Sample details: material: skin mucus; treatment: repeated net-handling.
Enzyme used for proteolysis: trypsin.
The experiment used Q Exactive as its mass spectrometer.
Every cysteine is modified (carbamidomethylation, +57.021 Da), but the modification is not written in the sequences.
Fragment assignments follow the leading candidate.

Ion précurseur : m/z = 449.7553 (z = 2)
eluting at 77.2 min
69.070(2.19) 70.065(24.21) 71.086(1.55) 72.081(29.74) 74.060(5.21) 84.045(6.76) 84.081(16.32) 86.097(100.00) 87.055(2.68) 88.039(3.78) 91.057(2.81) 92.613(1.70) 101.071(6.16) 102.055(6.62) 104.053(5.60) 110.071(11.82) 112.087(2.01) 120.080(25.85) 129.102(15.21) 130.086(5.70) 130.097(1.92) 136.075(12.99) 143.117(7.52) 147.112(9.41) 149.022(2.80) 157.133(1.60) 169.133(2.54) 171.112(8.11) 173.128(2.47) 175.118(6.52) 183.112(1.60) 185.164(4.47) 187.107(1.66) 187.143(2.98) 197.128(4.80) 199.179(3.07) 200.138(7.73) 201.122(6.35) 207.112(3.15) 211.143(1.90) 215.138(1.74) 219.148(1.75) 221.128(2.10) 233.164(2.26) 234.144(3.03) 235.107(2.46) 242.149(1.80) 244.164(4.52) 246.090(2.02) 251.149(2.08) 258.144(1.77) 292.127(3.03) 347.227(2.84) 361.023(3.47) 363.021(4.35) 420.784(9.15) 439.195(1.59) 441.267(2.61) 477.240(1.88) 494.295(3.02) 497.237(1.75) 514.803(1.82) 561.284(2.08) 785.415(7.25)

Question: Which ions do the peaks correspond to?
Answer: y1 (147.112), y2 (234.144), y3 (347.227), y4 (494.295), y7 (785.415), b2 (171.112), b3 (242.149), y1-H2O (129.102), y1-NH3 (130.086), a2 (143.117), int. LS-CO (173.128), int. LS-H2O (183.112), int. LS (201.122), int. AY-CO (207.112), int. AY (235.107), int. GAY (292.127), int. GAYF (439.195), imm K-NH3 (84.081), imm L/I (86.097), imm F (120.080), imm Y (136.075)

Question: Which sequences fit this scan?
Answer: {"LGAYFLSK": "confident, 99%"}